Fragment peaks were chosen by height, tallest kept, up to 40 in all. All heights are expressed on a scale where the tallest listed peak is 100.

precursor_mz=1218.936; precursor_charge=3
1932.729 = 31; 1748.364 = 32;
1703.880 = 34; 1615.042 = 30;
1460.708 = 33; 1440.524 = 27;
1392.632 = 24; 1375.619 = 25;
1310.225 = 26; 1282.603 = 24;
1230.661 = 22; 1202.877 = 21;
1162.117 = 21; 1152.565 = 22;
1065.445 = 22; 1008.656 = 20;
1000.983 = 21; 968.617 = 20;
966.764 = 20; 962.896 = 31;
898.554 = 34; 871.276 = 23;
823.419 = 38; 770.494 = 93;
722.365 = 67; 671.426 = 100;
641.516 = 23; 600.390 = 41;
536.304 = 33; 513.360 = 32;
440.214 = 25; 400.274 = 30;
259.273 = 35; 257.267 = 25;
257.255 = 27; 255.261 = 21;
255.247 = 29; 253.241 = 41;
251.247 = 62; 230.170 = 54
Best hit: [+229.1629]-GILSAVQNSMDDLTQDQTVQETDITGEC[+57.0215]K[+229.1629] (prob. 0.90)
Calculated monoisotopic mass: 3653.7806 Da
Explained intensity: 46%
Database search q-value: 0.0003
Peak annotations:
1932.729 = 31 [unassigned]; 1748.364 = 32 [unassigned];
1703.880 = 34 [unassigned]; 1615.042 = 30 [unassigned];
1460.708 = 33 [b12]; 1440.524 = 27 [unassigned];
1392.632 = 24 [y10-17]; 1375.619 = 25 [unassigned];
1310.225 = 26 [unassigned]; 1282.603 = 24 [unassigned];
1230.661 = 22 [b10]; 1202.877 = 21 [unassigned];
1162.117 = 21 [unassigned]; 1152.565 = 22 [y8];
1065.445 = 22 [unassigned]; 1008.656 = 20 [unassigned];
1000.983 = 21 [unassigned]; 968.617 = 20 [unassigned];
966.764 = 20 [unassigned]; 962.896 = 31 [unassigned];
898.554 = 34 [b7]; 871.276 = 23 [unassigned];
823.419 = 38 [y5]; 770.494 = 93 [b6];
722.365 = 67 [y4]; 671.426 = 100 [b5];
641.516 = 23 [unassigned]; 600.390 = 41 [b4];
536.304 = 33 [y2]; 513.360 = 32 [b3];
440.214 = 25 [unassigned]; 400.274 = 30 [b2];
259.273 = 35 [unassigned]; 257.267 = 25 [unassigned];
257.255 = 27 [unassigned]; 255.261 = 21 [unassigned];
255.247 = 29 [unassigned]; 253.241 = 41 [unassigned];
251.247 = 62 [unassigned]; 230.170 = 54 [tag ion]

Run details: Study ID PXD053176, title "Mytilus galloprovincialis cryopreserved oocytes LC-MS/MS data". Material from Mytilus galloprovincialis was analysed. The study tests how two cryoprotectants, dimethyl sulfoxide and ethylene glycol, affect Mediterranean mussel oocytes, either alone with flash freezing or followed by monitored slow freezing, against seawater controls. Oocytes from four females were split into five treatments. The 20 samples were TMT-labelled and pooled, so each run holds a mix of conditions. Sample details: material: oocytes; multiplexed conditions: seawater control, DMSO 1.5 M, ethylene glycol 1.5 M, each cryoprotectant with flash freezing or monitored slow freezing; fraction: 4. The enzyme used for digestion was trypsin. What were the spectra measured on? LTQ Orbitrap Elite.